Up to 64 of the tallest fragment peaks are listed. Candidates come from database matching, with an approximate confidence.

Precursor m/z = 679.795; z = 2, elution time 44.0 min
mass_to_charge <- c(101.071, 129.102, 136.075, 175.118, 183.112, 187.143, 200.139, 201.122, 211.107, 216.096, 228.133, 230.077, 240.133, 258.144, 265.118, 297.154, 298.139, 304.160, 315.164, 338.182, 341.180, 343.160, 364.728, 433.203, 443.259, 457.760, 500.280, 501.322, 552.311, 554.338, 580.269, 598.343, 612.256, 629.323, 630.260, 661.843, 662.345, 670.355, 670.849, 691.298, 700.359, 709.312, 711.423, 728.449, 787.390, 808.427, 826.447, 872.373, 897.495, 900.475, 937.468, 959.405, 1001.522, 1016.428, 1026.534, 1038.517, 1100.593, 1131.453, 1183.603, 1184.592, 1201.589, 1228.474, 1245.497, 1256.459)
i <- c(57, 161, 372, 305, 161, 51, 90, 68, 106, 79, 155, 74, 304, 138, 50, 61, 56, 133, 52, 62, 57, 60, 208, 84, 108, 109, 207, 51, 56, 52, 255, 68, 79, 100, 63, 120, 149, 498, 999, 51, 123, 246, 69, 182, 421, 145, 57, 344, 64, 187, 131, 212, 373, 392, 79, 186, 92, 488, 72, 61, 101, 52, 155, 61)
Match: LNDGSYEFEER (99%)
Chemical formula: C58H83N15O23
Theoretical neutral mass: 1357.5786 Da
Matched intensity: 35%
Taxon: Vibrio cholerae
Measured neutral mass: 1357.575 Da
Peak identities: 136.075 -> immonium Y, 175.118 -> y(1), 200.139 -> a(2), 211.107 -> b(2)-NH3, 228.133 -> b(2), 304.160 -> y(2), 315.164 -> a(3), 343.160 -> b(3), 433.203 -> y(3), 580.269 -> y(4), 691.298 -> y(5)-H2O, 709.312 -> y(5), 872.373 -> y(6), 959.405 -> y(7), 1016.428 -> y(8), 1131.453 -> y(9), 1228.474 -> y(10)-NH3, 1245.497 -> y(10)

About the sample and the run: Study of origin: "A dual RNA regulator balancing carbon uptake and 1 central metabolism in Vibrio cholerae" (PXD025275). Derived from Vibrio cholerae O1 biovar El Tor str. N16961. The sample: material: cell lysate immunoprecipitate; genotype: wild type with SPA-tagged vcdP over-expression plasmid; treatment: anti-FLAG pull-down; medium: LB; time: mid-log phase. The sample was digested using trypsin. Mass spectrometer: Q Exactive Plus. Fragmentation method: HCD.